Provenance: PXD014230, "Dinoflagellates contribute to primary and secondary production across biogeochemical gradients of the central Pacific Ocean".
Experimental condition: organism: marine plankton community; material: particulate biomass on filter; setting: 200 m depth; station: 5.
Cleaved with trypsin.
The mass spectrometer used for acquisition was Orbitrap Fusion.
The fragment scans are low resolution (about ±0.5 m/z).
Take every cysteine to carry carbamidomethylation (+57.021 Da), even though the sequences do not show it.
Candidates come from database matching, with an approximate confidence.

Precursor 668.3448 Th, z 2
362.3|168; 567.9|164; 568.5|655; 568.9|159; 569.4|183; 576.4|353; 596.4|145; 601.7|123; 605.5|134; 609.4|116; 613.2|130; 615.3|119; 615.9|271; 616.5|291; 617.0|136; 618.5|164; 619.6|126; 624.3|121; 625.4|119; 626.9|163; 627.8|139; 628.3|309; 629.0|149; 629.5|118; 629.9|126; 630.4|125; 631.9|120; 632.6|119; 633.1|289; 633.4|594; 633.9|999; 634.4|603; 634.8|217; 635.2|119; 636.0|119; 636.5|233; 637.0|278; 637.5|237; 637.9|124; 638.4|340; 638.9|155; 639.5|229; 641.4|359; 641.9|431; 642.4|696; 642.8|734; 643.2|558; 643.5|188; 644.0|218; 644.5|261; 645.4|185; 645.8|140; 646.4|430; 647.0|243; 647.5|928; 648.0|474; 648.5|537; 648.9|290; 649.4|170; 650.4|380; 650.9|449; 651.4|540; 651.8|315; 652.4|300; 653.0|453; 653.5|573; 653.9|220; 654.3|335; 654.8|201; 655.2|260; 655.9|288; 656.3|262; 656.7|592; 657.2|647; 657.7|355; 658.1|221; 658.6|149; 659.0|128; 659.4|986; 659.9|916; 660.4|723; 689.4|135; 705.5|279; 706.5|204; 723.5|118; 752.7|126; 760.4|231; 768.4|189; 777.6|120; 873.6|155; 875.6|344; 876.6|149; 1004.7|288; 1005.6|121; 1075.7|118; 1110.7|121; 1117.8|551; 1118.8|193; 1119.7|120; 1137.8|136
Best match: AM(+15.99)LEDIATLTGGK
How sure: good, 90%
Alternatives: none found
Modifications: oxidation on M2; Formula: C56H98N14O21S; Share of listed intensity explained: 15%; Bonds covered: 6 of 12; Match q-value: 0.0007; Stretches of unproven order: A1-M2, D5-I6, T8-L9, T10-K13
What each peak is: 362.3 y4+, 576.4 y6+, 647.5 y7+, 659.4 parent-H2O++, 689.4 b6+, 760.4 y8+ or b7+, 875.6 y9+, 876.6 y9+ isotope, 1004.7 y10+, 1005.6 y10+ isotope, 1117.8 y11+, 1118.8 y11+ isotope